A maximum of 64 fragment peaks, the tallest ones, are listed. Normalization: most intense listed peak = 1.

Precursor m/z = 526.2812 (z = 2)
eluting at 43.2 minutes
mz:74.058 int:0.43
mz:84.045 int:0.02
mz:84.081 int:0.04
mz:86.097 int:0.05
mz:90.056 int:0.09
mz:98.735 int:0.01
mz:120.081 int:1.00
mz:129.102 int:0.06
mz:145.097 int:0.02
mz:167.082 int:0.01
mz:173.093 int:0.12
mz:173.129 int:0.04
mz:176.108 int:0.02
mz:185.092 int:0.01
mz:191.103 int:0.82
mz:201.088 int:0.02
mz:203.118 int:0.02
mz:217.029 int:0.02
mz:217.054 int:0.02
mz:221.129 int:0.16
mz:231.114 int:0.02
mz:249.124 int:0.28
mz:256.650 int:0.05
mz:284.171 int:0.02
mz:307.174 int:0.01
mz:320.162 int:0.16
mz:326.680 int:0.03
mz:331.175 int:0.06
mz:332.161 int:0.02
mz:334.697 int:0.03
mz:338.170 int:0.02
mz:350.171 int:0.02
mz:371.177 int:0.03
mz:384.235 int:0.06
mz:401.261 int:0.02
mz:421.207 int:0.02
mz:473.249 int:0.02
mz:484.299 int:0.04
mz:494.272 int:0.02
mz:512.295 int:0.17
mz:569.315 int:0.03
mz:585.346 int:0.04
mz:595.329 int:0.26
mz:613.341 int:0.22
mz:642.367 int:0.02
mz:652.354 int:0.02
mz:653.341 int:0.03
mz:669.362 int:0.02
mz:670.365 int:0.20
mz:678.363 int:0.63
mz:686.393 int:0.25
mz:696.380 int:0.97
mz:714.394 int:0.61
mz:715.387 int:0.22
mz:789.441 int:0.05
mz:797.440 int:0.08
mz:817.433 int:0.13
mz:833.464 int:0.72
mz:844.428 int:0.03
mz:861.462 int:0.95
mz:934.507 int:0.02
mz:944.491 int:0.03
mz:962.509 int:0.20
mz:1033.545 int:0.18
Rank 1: RLNQTTFTA
Probability: 0.99
Mods: none | Error: +1.9 ppm | Explained intensity: 75% | Taxon: Homo sapiens | Observed mass: 1050.548 Da
Peak identities: 120.081 (immonium F) | 696.380 (b6-H2O) | 861.462 (b7) | 191.103 (y2) | 833.464 (a7) | 714.394 (b6) | 249.124 (TF internal) | 595.329 (b5-H2O) | 686.393 (a6) | 613.341 (b5) | 962.509 (b8) | 512.295 (b4) | 320.162 (y3-H2O) | 221.129 (TF-CO internal) | 173.093 (y2-H2O) | 90.056 (y1) | 384.235 (b3) | 86.097 (immonium L/I) | 256.650 (b4++) | 484.299 (a4) | 585.346 (a5) | 844.428 (b7-NH3) | 944.491 (b8-H2O) | 338.170 (y3) | 231.114 (TF-H2O internal) | 84.045 (immonium Q-NH3) | 350.171 (TTF internal) | 934.507 (a8) | 332.161 (TTF-H2O internal) | 421.207 (y4-H2O) | 473.249 (b8-NH3++) | 307.174 (b5++)

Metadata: Origin (species): Homo sapiens. Sample details: extract: MHC class I immunoprecipitated peptides. There was no protease digestion in this experiment. Mass spectrometer: orbitrap.